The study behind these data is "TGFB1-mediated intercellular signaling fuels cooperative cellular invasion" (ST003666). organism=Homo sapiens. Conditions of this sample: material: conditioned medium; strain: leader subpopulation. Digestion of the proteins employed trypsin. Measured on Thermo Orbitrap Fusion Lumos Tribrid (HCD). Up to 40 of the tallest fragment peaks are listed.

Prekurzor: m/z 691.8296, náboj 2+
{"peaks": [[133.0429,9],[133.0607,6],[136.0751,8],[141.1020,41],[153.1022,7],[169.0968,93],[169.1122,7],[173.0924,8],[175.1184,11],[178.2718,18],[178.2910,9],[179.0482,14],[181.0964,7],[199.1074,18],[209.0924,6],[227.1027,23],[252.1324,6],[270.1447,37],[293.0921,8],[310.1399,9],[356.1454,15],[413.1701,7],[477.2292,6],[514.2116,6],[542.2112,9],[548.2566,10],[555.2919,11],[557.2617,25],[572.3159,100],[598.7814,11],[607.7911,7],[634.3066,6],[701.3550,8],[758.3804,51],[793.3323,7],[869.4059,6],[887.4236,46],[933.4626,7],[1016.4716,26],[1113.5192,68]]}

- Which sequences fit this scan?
  1) PATPEEGEPATQR, 99%

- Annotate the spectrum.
  141.1020 [a2], 169.0968 [b2], 173.0924 [AT internal], 175.1184 [y1], 181.0964 [TP-H2O internal], 199.1074 [TP internal], 209.0924 [PE-H2O internal], 227.1027 [PE internal], 252.1324 [b3-H2O], 270.1447 [b3], 356.1454 [PEE internal], 413.1701 [PEEG internal], 542.2112 [PEEGE internal], 548.2566 [y10-H2O++], 555.2919 [y5-NH3], 557.2617 [y10++], 572.3159 [y5], 598.7814 [y11-H2O++], 607.7911 [y11++], 634.3066 [y12-H2O++], 701.3550 [y6], 758.3804 [y7], 793.3323 [b8-H2O], 869.4059 [y8-H2O], 887.4236 [y8], 1016.4716 [y9], 1113.5192 [y10]

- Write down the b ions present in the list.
  b2 and b3.

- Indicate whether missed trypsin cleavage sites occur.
  No.

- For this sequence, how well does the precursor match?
  Theoretical m/z 691.8310; mass error -2.0 ppm.

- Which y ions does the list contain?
  y1, y5, y6, y7, y8, y9, y10 and y11.